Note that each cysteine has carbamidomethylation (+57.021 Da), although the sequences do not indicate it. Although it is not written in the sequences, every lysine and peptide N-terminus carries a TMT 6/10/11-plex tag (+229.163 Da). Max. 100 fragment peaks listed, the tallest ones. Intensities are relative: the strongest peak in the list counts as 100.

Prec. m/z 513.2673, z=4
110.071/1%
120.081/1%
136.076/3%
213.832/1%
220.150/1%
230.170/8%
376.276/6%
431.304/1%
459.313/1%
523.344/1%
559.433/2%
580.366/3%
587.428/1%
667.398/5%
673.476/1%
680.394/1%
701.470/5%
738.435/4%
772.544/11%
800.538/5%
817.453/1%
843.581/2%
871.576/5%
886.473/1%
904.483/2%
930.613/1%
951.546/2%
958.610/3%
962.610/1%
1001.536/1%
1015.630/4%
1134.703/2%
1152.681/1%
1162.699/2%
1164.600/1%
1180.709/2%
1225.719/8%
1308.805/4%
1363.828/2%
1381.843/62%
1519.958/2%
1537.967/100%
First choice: HLAEHSPYYEAM(+15.99)K
Confidence in the match: 90%
Other contenders: none close
Modified residues: oxidation on M12 | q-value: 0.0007 | Source protein: Heat shock protein 75 kDa, mitochondrial (TRAP1, Q12931) | Species: Homo sapiens | Precursor neutral mass: 2049.040 Da | Order not shown by the fragments: H1-E4, Y9-M12
Peak assignments:
m/z 230.170: whole tag
m/z 376.276: y(1)
m/z 136.076: immonium Y
m/z 904.483: b(6)
m/z 886.473: b(6)-H2O
m/z 817.453: b(5)
m/z 459.313: y(2)-CH4SO
m/z 110.071: immonium H
m/z 680.394: b(4)
m/z 1164.600: b(8)
m/z 1001.536: b(7)

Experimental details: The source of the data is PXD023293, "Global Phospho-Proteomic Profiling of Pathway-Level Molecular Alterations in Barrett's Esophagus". The sample originates from Homo sapiens. Digestion of the proteins employed trypsin. Mass spectrometer: Q Exactive HF-X. Fragment peaks have been charge-reduced to 1+ wherever their charge could be determined.